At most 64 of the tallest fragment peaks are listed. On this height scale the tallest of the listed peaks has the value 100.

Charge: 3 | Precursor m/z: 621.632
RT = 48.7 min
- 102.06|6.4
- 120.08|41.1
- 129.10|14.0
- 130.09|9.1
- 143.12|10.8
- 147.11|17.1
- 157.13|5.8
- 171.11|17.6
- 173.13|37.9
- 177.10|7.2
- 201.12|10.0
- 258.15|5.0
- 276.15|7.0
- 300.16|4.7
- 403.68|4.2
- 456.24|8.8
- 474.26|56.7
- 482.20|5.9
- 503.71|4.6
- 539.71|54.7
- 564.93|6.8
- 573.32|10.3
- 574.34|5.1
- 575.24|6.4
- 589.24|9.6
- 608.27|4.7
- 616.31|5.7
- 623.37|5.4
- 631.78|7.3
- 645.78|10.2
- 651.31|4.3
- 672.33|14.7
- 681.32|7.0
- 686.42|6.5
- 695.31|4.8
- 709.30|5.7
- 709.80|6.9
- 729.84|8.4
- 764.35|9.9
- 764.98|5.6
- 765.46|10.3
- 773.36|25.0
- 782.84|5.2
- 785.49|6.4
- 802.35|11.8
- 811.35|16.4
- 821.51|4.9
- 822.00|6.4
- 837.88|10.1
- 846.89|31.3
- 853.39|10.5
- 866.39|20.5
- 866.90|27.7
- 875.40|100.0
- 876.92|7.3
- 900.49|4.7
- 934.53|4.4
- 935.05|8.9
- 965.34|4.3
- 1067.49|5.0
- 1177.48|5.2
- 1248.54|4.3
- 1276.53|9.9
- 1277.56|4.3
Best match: LGFSDYLEDVLVPTEK and a calcium ion in place of two protons (+37.947 Da), position not fixed by the fragments
Probability correct: 0.90
Species: Cellulophaga lytica
Peak identities: 102.06 [imm E], 120.08 [imm F], 129.10 [y1-H2O], 130.09 [y1-NH3], 143.12 [a2], 147.11 [y1], 171.11 [b2], 258.15 [y2-H2O], 276.15 [y2], 456.24 [y4-H2O], 474.26 [y4], 564.93 [y14+++], 573.32 [y5], 672.33 [y11++], 686.42 [y6], 729.84 [y12++], 764.35 [y13-H2O++], 773.36 [y13++], 785.49 [y7], 837.88 [y14-H2O++], 846.89 [y14++], 866.39 [y15-H2O++], 866.90 [y15-NH3++], 875.40 [y15++], 900.49 [y8], 1067.49 [y9], 1177.48 [b10]

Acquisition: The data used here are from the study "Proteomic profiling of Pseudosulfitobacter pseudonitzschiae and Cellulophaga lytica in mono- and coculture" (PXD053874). The study's record names Cellulophaga lytica and Pseudosulfitobacter pseudonitzschiae. Experimental condition: material: cells from agar colonies; medium: RMAR agar (1.2% agar). enzyme=trypsin. MS2 spectra: HCD, acquired on Orbitrap Exploris 480.